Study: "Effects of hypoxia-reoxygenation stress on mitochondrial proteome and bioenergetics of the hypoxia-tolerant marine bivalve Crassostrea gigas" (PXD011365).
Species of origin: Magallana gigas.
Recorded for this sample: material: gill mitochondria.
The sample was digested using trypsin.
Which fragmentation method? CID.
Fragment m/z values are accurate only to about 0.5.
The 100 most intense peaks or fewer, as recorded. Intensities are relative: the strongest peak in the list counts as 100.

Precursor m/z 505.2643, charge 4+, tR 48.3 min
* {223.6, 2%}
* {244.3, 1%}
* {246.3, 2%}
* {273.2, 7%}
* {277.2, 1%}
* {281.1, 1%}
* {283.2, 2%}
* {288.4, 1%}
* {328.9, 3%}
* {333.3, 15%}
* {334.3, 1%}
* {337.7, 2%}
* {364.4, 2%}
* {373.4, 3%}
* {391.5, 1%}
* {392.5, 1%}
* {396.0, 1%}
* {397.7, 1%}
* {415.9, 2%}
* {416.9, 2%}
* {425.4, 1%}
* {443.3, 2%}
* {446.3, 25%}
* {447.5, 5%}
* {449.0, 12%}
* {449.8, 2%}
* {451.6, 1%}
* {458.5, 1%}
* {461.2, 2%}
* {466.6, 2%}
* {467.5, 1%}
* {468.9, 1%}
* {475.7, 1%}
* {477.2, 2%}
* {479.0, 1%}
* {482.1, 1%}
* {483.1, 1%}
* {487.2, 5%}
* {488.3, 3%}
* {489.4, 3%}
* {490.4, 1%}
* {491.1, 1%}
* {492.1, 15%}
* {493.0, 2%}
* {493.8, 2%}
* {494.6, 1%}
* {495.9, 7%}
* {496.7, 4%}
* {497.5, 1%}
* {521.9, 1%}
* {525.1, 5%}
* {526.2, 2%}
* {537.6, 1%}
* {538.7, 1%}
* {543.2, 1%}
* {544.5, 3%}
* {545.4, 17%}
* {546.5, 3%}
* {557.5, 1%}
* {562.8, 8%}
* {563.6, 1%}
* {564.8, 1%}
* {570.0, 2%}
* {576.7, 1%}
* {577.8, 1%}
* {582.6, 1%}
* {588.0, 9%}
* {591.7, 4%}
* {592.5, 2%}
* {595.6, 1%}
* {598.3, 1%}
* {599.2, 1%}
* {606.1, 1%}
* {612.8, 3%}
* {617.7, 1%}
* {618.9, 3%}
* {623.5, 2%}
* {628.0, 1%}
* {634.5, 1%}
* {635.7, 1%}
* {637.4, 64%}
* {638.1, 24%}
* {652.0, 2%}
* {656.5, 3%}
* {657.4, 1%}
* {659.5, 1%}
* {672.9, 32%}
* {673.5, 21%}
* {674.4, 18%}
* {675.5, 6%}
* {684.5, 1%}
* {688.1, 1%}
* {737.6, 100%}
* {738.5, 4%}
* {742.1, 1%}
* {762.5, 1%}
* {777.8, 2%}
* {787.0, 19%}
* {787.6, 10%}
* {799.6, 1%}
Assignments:
ion	m/z
y3 +SVK	333.3
y4 +I	446.3
y5 +V	545.4
y5^2	273.2
y7^2 +AE	373.4
b9^2	588.0
b10^2 +V	637.4
b11^2 +A	672.9
b12^2 +E	737.6
b12^3	492.1
b13^2 +V	787.0
b14^3 +I	562.8
y6-H2O	656.5
b7^2 or b11^3	449.0
y4 13C	447.5
y5 13C	546.5
y6-H2O 13C	657.4
Ranked matches:
1. YVRENHPYDVAEVISVK (99%)
PTMs: none | Elemental formula: C91H140N24O28 | Intensity explained: 62% | Bond coverage: 6 of 16